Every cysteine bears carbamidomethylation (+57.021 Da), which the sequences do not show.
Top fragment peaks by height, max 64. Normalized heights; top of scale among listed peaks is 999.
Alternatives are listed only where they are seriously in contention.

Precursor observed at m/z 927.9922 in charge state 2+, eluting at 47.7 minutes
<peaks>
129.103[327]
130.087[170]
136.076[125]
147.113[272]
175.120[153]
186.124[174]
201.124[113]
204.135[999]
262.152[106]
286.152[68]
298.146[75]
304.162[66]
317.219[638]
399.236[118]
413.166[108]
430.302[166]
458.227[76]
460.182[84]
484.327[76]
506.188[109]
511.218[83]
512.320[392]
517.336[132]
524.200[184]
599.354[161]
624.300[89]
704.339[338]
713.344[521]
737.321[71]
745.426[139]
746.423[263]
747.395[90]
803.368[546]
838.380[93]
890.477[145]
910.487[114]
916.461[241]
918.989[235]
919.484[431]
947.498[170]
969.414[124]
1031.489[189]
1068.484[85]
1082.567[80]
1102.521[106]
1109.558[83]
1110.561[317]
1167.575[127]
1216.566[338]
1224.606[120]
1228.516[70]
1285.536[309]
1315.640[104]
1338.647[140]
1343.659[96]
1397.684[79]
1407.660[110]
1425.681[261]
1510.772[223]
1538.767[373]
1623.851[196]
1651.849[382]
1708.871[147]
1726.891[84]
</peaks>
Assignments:
129.103	y1-H2O
130.087	y1-NH3
136.076	Imm-Y
147.113	y1
186.124	y2-H2O
201.124	internal-IS
204.135	y2
286.152	b2
317.219	y3
399.236	b3
430.302	y4
484.327	a4
512.320	b4
517.336	y5
599.354	b5
704.339	b14-H2O^2+
713.344	b14^2+
745.426	y8
746.423	b6
890.477	b8
918.989	p-H2O^2+
919.484	p-NH3^2+
947.498	b9
1082.567	a10
1109.558	y12
1110.561	b10
1167.575	b11
1224.606	b12
1338.647	b13
1343.659	y14
1397.684	a14
1407.660	b14-H2O
1425.681	b14
1510.772	a15
1538.767	b15
1623.851	a16
1651.849	b16
1708.871	b17
Hits:
1. REIISFGSGYGGNSLLGK, 99%
PTMs: none
Molecular formula: C82H131N23O26
Calculated monoisotopic mass: 1853.9636 Da
Error: +3.4 ppm
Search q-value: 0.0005
Neutral mass: 1853.970 Da
Residues the ladder does not order: R1-E2, G7-S8
Likely interfering peptide: ITENIGCVMTGMTADSR, 2+, precursor 928.43. Ions: y1 175.120, y2 262.152, b4 458.227, y8 838.380, y9 969.414, y10 1068.484, y11 1228.516, y12 1285.536

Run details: Species sampled: Homo sapiens. Digestion enzyme: trypsin. Fragmentation by HCD; spectra measured on Q Exactive.